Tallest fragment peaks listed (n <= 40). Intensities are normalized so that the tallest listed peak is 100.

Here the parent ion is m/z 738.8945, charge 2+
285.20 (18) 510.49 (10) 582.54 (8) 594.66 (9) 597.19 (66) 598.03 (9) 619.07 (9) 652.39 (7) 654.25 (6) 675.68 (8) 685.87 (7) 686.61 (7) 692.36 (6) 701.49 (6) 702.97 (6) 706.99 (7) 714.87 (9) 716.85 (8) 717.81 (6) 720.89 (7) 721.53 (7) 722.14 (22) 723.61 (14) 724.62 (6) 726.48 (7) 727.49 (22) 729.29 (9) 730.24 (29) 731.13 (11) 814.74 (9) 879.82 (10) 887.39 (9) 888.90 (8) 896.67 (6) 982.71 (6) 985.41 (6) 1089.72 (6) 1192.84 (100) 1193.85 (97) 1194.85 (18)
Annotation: 510.49: y4, 652.39: y6 +AA, 723.61: y7 +A, 982.71: y10 +STA, 1192.84: y12 +PL, 597.19: y12^2+, 285.20: b3 +NGI, 582.54: b6 +PLS, 896.67: b10, 730.24: prec-H2O^2+, 724.62: y7 M+1
Candidate: NGIPLSTAAAASFTR 0.99
Mass error: +0.8 ppm | Explained intensity: 44% | Cleavages seen: 7 of 14 | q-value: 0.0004 | Taxon: Selaginella moellendorffii | Order taken from the database: N1-I3, P4-L5, T7-A8, S12-R15

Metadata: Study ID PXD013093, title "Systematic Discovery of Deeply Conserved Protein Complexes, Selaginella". The sample was obtained from Selaginella moellendorffii. Conditions of this sample: run type: fraction series; material: green tissue; extract: native protein extract, size exclusion chromatography; fraction: SEC fraction 05. Protease for the digest: trypsin. Source instrument: Orbitrap Fusion Lumos. Fragment masses are of low resolution, good to about 0.5 m/z.